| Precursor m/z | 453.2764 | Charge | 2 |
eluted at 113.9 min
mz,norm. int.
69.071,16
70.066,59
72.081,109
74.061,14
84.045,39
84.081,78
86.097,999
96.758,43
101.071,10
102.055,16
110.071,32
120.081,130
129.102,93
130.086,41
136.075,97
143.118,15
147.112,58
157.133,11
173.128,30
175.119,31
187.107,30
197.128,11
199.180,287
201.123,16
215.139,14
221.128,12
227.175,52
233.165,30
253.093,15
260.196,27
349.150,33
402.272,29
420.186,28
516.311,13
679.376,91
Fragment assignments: [(84.08, "K-NH3 immonium"), (86.10, "L/I immonium"), (129.10, "y1-H2O"), (130.09, "y1-NH3"), (136.08, "Y immonium"), (147.11, "y1"), (199.18, "a2"), (227.18, "b2"), (260.20, "y2"), (349.15, "int(YNA)"), (402.27, "y4"), (420.19, "int(YNAA)"), (516.31, "y5"), (679.38, "y6")]
Sequence: IIYNAALK (very high, 98%)
Modifications: none; Elemental formula: C43H72N10O11; Mass error: +0.0 ppm; Bonds covered: 5 of 7; Measured neutral mass: 904.538 Da; Order taken from the database: none

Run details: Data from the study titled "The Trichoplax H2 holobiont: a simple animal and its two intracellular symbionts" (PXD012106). Derived from Trichoplax sp. H2. Experimental condition: material: whole animals. Digestion was done with trypsin. Instrument: Q Exactive; fragmentation: HCD.